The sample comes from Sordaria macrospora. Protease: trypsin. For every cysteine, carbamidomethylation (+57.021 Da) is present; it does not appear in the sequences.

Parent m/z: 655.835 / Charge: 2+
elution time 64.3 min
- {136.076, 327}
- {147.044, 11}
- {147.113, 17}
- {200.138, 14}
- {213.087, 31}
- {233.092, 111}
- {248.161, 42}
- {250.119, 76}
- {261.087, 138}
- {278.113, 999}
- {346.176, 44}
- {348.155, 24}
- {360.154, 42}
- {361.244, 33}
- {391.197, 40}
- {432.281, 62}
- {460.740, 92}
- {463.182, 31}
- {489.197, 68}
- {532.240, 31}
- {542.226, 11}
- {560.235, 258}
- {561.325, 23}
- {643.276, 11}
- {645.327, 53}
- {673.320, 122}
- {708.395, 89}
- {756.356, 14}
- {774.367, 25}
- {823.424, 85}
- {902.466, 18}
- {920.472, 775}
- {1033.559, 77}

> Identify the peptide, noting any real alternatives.
#1 YNIPDFEAITK (secure, 99%)

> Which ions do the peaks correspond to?
136.076 immonium Y
147.113 y1
213.087 int. PD
248.161 y2
250.119 a2
261.087 b2-NH3
278.113 b2
348.155 int. FEA
360.154 int. PDF
361.244 y3
391.197 b3
432.281 y4
460.740 y8++
463.182 int. DFEA
489.197 int. PDFE
560.235 int. PDFEA
561.325 y5
673.320 int. PDFEAI
708.395 y6
823.424 y7
902.466 y8-H2O
920.472 y8
1033.559 y9

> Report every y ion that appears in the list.
y1, y2, y3, y4, y5, y6, y7, y8 and y9.

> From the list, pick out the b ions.
b2 and b3.